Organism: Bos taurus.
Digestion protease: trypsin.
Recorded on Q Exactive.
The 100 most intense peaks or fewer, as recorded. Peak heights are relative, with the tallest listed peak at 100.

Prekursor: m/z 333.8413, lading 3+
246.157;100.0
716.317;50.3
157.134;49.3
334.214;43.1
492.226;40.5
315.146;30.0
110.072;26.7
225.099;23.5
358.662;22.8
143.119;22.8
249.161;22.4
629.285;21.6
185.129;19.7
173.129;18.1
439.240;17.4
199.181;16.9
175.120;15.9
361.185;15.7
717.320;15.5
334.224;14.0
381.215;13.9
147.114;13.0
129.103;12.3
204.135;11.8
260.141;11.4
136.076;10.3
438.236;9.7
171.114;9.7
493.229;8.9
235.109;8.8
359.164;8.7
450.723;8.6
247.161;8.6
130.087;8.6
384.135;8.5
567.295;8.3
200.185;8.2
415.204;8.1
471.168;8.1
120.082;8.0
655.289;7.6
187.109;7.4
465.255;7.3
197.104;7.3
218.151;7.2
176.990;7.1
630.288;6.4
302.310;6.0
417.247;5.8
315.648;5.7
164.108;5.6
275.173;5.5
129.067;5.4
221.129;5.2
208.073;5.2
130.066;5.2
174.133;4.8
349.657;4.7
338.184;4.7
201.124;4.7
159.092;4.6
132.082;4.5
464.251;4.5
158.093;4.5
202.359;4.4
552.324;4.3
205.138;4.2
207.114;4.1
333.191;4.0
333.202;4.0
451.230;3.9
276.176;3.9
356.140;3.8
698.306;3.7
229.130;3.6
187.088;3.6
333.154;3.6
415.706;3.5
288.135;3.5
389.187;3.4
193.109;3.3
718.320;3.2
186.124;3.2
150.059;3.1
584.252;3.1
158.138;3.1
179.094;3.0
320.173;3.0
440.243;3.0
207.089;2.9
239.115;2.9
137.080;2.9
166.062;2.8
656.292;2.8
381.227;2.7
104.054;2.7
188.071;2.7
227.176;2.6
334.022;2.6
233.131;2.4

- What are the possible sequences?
  VALSHMDAR
Probability: 0.99
Runners-up: nothing close

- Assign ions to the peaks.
  246.157: y2 | 716.317: y6 | 157.134: int(AL-CO) | 492.226: y4 | 315.146: y5++ | 110.072: immonium H | 225.099: int(SH) | 358.662: y6++ | 143.119: a2 | 629.285: y5 | 185.129: int(AL) | 173.129: int(LS-CO) | 175.120: y1 | 361.185: y3 | 717.320: y6 isotope | 171.114: b2 | 493.229: y4 isotope | 359.164: y6++ isotope | 450.723: y8++ | 247.161: y2 isotope | 384.135: int(HMD) | 415.204: y7++ | 471.168: int(SHMD) | 197.104: int(SH-CO) | 630.288: y5 isotope | 315.648: y5++ isotope | 174.133: int(LS-CO) isotope | 349.657: y6-H2O++ | 338.184: int(LSH) | 201.124: int(LS) | 158.093: y1-NH3 | 356.140: int(SHM) | 698.306: y6-H2O | 229.130: y2-NH3 | 415.706: y7++ isotope | 718.320: y6 2nd isotope | 158.138: int(AL-CO) isotope | 320.173: b6++ | 207.089: int(SH-H2O) | 104.054: immonium M

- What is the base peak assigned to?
  The identity of the m/z 246.157 peak is y2: the last 2 residues (AR), charge 1+.

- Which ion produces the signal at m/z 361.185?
  Assignment for m/z 361.185: y3, i.e. the last 3 residues (DAR), charge 1+.

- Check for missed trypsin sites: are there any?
  Zero.